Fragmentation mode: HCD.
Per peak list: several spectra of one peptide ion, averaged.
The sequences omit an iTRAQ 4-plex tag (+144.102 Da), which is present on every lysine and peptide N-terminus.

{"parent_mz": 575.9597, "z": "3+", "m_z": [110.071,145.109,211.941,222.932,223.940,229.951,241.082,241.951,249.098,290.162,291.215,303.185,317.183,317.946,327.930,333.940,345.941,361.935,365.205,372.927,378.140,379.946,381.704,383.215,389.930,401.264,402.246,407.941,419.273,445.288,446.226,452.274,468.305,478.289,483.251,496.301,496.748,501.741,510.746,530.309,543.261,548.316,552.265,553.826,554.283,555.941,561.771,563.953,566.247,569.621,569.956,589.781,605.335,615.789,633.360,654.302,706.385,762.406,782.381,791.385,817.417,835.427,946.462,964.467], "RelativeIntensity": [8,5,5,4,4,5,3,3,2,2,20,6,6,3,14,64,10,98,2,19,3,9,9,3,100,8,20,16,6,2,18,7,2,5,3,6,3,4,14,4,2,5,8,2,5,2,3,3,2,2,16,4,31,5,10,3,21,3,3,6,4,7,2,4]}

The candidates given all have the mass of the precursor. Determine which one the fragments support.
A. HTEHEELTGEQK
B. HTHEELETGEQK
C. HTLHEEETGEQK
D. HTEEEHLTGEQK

C. How many b and y ions does each candidate match? 9 for A, 11 for B, 18 for C and 9 for D.

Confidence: very high
Marked peaks: 605.335: y4 | 706.385: y5 | 291.215: y1 | 402.246: y2-NH3 | 446.226: b6++ | 569.956: parent-H2O+++ | 510.746: b7++ | 633.360: b4 | 381.704: b5++ | 110.071: immonium H | 401.264: y2-H2O | 552.265: b8-H2O++ | 835.427: y6 | 496.301: b3 | 419.273: y2 | 317.183: b4++ | 615.789: y9++ | 548.316: y3 | 478.289: b3-H2O | 145.109: whole tag | 530.309: y3-H2O | 589.781: b9++ | 817.417: y6-H2O | 964.467: y7 | 501.741: b7-H2O++ | 762.406: b5 | 383.215: b2 | 654.302: b10++ | 365.205: b2-H2O | 946.462: y7-H2O | 468.305: a3